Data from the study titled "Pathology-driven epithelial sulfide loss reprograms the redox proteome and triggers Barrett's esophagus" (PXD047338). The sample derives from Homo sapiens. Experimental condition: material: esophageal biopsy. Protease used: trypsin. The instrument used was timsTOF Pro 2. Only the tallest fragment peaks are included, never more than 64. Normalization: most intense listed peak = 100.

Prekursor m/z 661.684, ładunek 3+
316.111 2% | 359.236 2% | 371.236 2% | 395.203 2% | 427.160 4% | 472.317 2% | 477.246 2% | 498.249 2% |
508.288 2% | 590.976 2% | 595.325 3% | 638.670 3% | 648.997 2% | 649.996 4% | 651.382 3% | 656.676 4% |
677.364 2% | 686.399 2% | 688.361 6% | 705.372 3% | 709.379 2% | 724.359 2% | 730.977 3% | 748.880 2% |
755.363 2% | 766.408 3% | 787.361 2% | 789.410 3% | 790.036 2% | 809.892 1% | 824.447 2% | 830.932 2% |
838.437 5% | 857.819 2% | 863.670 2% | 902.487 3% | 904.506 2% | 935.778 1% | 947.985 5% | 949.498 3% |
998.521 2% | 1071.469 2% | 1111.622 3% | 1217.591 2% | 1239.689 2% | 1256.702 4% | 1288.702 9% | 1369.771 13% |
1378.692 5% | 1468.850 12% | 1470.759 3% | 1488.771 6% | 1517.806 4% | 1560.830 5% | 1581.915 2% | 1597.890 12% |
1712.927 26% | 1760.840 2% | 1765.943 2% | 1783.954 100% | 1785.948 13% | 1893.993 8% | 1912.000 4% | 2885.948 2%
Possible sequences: {"AQADEVLQLREELEALR": "confident, 99%"}
Modified residues: none | Chemical formula: C84H143N25O30 | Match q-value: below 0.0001 | Source protein: Periplakin (PPL, O60437)
Fragment matches: y3+ (359.236) | y8++ (508.288) | y10+ (1256.702) | y11+ (1369.771) | y12+ (1468.850) | y13+ (1597.890) | y14+ (1712.927) | y15+ (1783.954) | y15+++ (595.325) | y16+ (1912.000) | y8-NH3+ (998.521) | y9-NH3+ (1111.622) | y10-NH3+ (1239.689) | y15-H2O+ (1765.943) | y16-H2O+ (1893.993) | y16-NH3++ (947.985) | internal-ADE (316.111)